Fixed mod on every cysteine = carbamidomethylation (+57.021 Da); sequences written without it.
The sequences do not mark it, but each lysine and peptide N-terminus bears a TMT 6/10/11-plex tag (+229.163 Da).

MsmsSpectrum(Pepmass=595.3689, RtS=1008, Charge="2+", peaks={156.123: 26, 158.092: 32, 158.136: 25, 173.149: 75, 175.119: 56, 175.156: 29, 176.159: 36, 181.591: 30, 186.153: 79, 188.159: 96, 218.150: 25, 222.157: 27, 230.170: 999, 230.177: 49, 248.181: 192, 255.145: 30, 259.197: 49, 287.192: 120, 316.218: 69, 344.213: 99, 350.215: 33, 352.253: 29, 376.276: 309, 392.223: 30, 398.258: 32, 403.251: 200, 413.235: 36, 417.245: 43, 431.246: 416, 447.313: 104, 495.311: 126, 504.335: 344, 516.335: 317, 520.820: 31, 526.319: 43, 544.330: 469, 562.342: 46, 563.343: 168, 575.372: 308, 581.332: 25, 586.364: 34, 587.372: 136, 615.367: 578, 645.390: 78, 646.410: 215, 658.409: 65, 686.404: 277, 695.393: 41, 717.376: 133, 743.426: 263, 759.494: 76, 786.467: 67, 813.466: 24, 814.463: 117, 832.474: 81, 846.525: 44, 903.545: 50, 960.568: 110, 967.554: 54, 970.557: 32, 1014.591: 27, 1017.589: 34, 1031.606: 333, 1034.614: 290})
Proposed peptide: GGSLAAGAK (99%)
Theoretical neutral mass: 1188.7232 Da | Precursor error: +0.0 ppm
Identified fragments: {"intact tag": 230.170, "a1": 259.197, "b1": 287.192, "a2": 316.218, "b2": 344.213, "y1": 376.276, "a3": 403.251, "b3-H2O": 413.235, "b3": 431.246, "y2": 447.313, "y3": 504.335, "a4": 516.335, "b4-H2O": 526.319, "b4": 544.330, "y4": 575.372, "precursor-H2O++": 586.364, "a5": 587.372, "b5": 615.367, "y5": 646.410, "a6": 658.409, "b6": 686.404, "b7": 743.426, "y6": 759.494, "a8": 786.467, "b8": 814.463, "y7": 846.525, "y8": 903.545}

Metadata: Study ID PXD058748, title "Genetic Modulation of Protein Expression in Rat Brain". Origin (species): Rattus norvegicus. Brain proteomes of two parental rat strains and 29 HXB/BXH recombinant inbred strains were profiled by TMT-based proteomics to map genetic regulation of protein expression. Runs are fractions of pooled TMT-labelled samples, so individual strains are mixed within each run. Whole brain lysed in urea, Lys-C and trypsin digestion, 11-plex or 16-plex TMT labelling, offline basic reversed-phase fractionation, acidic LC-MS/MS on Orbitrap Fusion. Sample details: material: whole brain. Protease used: trypsin. Mass spectrometer: Orbitrap Fusion. Fragmentation method: HCD.